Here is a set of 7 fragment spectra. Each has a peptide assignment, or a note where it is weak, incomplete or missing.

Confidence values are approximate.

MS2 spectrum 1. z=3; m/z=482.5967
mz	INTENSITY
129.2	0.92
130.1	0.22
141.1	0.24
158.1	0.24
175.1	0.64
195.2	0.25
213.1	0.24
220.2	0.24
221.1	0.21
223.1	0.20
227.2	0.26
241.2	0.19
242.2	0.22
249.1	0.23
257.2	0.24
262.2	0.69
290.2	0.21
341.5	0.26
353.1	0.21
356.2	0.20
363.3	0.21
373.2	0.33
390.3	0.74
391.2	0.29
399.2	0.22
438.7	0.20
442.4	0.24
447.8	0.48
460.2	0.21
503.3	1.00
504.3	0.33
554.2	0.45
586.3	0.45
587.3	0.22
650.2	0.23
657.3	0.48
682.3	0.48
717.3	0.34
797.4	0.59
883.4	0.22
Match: KKIEPEAM[Oxidation]LQSR (0.99)
Peak assignments:
mz,ion
175.1,y(1)
262.2,y(2)
390.3,y(3)
503.3,y(4)
650.2,y(5)
257.2,b(2)
129.2,b(2)^2
363.3,b(6)^2
399.2,b(7)^2
158.1,y(1)-NH3
373.2,y(3)-NH3
504.3,y(4) M+1

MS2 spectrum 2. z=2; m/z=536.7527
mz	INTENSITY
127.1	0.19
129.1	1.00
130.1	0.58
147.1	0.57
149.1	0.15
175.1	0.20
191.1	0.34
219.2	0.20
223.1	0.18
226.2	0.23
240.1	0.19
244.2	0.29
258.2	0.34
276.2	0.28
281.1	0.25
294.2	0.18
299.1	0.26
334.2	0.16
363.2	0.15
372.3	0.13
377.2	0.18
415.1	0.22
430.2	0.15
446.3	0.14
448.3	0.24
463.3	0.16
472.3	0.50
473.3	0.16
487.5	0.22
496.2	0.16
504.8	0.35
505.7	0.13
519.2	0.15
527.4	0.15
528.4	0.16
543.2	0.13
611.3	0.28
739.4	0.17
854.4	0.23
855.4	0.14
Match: M[Oxidation]ADKYATEK (0.99)
Peak assignments:
mz,ion
147.1,y(1)
276.2,y(2)
377.2,y(3)
448.3,y(4)
611.3,y(5)
739.4,y(6)
854.4,y(7)
463.3,y(8)^2
219.2,b(2)
334.2,b(3)
129.1,y(1)-H2O
430.2,y(4)-H2O
191.1,a(2)
855.4,y(7) M+1

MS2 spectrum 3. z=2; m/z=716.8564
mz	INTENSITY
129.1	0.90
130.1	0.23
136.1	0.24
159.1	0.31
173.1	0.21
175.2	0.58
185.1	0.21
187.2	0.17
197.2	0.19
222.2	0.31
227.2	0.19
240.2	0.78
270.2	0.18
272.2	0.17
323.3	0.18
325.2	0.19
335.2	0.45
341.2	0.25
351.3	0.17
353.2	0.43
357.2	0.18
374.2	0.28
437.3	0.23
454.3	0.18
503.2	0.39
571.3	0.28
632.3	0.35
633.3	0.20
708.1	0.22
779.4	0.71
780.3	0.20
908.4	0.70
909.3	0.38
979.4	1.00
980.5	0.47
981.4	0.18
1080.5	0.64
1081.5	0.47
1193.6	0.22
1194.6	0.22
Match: [Ammonia-loss]-QKLTAEFEEAQR (0.99)
Peak assignments:
mz,ion
175.2,y(1)
374.2,y(3)
503.2,y(4)
632.3,y(5)
779.4,y(6)
908.4,y(7)
979.4,y(8)
1080.5,y(9)
1193.6,y(10)
240.2,b(2)
353.2,b(3)
454.3,b(4)
357.2,y(3)-NH3
222.2,b(2)-H2O
335.2,b(3)-H2O
437.3,b(4)-NH3
325.2,a(3)
708.1,precursor-H2O^2
780.3,y(6) M+1
909.3,y(7) M+1
980.5,y(8) M+1
1081.5,y(9) M+1

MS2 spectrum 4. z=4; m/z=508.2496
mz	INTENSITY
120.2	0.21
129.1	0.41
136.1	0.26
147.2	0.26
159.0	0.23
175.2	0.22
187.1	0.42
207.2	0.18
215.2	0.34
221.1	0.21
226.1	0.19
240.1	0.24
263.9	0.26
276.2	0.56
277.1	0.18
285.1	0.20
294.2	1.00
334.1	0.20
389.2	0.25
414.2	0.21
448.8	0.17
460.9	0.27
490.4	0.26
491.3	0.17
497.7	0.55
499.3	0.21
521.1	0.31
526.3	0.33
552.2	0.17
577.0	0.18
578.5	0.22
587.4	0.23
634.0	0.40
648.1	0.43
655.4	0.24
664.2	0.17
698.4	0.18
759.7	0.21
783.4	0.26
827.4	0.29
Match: M[Oxidation]HEVSFQDKEKEHLTR (0.99)
Peak assignments:
mz,ion
175.2,y(1)
276.2,y(2)
389.2,y(3)
526.3,y(4)
263.9,y(4)^2
655.4,y(5)
783.4,y(6)
521.1,y(8)^2
578.5,y(9)^2
759.7,y(12)^2
285.1,b(2)
414.2,b(3)

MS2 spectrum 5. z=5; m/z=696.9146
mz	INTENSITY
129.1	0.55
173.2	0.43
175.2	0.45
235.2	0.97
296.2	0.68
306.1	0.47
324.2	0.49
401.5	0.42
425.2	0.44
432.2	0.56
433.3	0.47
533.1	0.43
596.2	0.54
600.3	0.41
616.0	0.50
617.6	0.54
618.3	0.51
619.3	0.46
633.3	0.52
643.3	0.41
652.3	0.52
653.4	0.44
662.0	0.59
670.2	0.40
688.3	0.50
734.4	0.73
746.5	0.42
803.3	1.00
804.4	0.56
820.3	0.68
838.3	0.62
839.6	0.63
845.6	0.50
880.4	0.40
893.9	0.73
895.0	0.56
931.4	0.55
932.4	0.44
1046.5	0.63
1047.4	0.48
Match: unknown

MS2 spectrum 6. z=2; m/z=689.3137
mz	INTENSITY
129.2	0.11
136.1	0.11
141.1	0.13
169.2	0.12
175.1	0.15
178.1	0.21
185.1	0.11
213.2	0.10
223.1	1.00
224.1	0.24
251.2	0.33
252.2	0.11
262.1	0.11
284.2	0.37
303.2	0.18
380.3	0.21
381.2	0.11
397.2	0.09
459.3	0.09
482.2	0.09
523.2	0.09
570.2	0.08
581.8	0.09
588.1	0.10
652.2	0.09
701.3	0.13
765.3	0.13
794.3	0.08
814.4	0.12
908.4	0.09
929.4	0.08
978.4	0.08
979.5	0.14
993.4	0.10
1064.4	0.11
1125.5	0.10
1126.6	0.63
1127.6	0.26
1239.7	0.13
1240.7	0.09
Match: unassigned

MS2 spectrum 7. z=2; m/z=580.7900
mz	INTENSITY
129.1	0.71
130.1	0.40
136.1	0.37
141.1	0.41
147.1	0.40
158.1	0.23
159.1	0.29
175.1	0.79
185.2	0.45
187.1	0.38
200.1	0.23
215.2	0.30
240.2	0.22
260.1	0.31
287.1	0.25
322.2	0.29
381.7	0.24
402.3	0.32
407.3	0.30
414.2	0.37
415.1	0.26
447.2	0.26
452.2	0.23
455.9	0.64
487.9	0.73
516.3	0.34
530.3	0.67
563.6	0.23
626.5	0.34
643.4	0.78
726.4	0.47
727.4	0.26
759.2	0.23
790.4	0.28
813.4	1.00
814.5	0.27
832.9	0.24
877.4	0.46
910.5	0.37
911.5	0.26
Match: ADPSM[Oxidation]LQNLR (0.99)
Peak assignments:
mz,ion
175.1,y(1)
402.3,y(3)
530.3,y(4)
643.4,y(5)
322.2,y(5)^2
790.4,y(6)
877.4,y(7)
487.9,y(8)^2
187.1,b(2)
759.2,b(7)
158.1,y(1)-NH3
159.1,a(2)

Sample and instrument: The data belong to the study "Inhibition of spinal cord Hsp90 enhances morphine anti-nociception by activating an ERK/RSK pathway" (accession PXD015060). The analysed material came from Mus musculus. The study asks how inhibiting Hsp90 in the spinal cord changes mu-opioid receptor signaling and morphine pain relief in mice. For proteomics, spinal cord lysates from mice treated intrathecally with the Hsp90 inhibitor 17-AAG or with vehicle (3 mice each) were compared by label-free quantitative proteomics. Instrument = Orbitrap Fusion Lumos. MS2 resolution: low (0.5 m/z tolerance).